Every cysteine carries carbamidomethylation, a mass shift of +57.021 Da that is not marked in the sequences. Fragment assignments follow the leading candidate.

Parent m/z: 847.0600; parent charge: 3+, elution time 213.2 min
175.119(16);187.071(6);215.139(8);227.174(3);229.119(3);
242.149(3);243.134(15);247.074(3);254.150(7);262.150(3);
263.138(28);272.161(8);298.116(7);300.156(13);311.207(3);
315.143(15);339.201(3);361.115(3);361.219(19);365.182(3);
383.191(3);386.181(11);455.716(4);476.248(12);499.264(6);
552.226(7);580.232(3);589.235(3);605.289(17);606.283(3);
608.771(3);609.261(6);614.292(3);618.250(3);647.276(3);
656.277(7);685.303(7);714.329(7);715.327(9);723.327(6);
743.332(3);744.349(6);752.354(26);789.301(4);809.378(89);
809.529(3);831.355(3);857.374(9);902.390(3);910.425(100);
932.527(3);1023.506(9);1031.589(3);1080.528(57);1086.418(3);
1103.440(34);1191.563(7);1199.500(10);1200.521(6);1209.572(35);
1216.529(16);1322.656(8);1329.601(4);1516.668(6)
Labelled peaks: 175.119: y1 +R, 361.219: y3 +SV, 476.248: y4 +D, 605.289: y5 +E, 752.354: y6 +F, 809.378: y7 +G, 910.425: y8 +T, 455.716: y8++, 1023.506: y9 +I, 1080.528: y10 +G, 1209.572: y11 +E, 1322.656: y12 +L, 315.143: b2 +WQ, 386.181: b3 +A, 499.264: b4 +L, 614.292: b5 +D, 743.332: b6 +E, 857.374: b7 +N, 1103.440: b9 +MD, 1216.529: b10 +L, 1329.601: b11 +L, 1191.563: y11-H2O, 298.116: b2-NH3, 1086.418: b9-NH3, 1199.500: b10-NH3, 187.071: int EG, 215.139: int IT, 227.174: int LL, 229.119: int LD, 243.134: int LE, 247.074: int MD, 254.150: int GIT-H2O, 272.161: int GIT, 300.156: int ALD, 361.115: int NMD
First choice: WQALDENMDLLEGITGFEDSVR picked at isotope +1, high, 90%
Molecular formula: C110H168N28O39S
Monoisotopic mass: 2537.1744 Da
From protein: Eukaryotic translation initiation factor 3 subunit K (EIF3K, Q9UBQ5)
Protein positions: 118-139

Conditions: The sample was taken from Homo sapiens. Experimental condition: material: cultured cells; medium: RPMI 1640 with 10% fetal calf serum. MS/MS fragmentation: HCD.